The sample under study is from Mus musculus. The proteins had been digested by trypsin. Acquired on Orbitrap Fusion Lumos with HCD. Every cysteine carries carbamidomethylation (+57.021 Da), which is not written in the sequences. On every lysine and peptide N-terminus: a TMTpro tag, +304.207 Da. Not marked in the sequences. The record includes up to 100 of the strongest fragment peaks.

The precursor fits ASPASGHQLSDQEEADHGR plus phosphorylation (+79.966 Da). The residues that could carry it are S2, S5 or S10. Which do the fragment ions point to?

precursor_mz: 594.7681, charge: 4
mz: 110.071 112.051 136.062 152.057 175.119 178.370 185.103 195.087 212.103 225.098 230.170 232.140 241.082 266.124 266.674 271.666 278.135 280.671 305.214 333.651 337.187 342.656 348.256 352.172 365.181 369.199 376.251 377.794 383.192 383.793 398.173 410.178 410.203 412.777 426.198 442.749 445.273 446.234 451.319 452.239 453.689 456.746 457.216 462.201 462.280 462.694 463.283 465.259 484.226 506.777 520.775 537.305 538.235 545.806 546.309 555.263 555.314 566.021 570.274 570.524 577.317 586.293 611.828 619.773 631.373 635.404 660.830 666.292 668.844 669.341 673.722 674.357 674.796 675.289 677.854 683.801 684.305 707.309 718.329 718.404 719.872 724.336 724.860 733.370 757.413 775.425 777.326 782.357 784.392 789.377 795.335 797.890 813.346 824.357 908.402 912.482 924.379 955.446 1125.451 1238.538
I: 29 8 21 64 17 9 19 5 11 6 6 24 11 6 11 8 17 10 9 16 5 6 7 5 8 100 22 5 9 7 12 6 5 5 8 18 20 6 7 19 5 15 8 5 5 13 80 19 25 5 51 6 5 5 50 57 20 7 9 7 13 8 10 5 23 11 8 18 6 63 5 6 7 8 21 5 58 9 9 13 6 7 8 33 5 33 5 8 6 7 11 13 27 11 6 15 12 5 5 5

Supporting ion data: b7++ at 456.746, b8++ at 520.775 and b6 at 775.425. Fit: S10, not S5. The ion evidence from b2 at 463.283, b8++ at 520.775 and b6 at 775.425 matches a modified S10 and not a modification on S2. Modification site S10, peptide ASPASGHQLS[+79.9663]DQEEADHGR.

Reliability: 99%
Marked peaks:
m/z 369.199: y3
m/z 463.283: b2
m/z 669.341: b11-H3PO4++
m/z 684.305: y6
m/z 555.263: y5
m/z 520.775: b8++
m/z 775.425: b6
m/z 733.370: b12-H3PO4++
m/z 110.071: Imm-H
m/z 813.346: y7
m/z 484.226: y4
m/z 232.140: y2
m/z 631.373: b4
m/z 376.251: b1
m/z 445.273: b2-H2O
m/z 185.103: y3++
m/z 666.292: y6-H2O
m/z 278.135: y5++
m/z 175.119: y1
m/z 333.651: y6-H2O++
m/z 456.746: b7++
m/z 912.482: b7
m/z 797.890: b13-H3PO4++
m/z 462.694: y8-NH3++
m/z 718.404: b5
m/z 577.317: b9++
m/z 398.173: y7-H2O++
m/z 924.379: y8-NH3
m/z 795.335: y7-H2O
m/z 824.357: y15-H3PO4++
m/z 611.828: b10-H3PO4++
m/z 570.274: p-H3PO4++++
m/z 718.329: b11++
m/z 305.214: tag ion
m/z 782.357: b12++
m/z 570.524: p-H3PO4++++ isotope
m/z 348.256: a1
m/z 410.178: SGHQ internal
m/z 342.656: y6++
m/z 908.402: y17-H3PO4++
m/z 266.124: HQ internal
m/z 1125.451: y10-H3PO4
m/z 1238.538: y11-H3PO4
m/z 757.413: b6-H2O
m/z 195.087: GH internal
m/z 619.773: y11-H3PO4++
m/z 538.235: y5-NH3
m/z 352.172: y3-NH3
m/z 462.201: y8-H2O++
m/z 683.801: y12-H3PO4++
m/z 955.446: b16-H3PO4++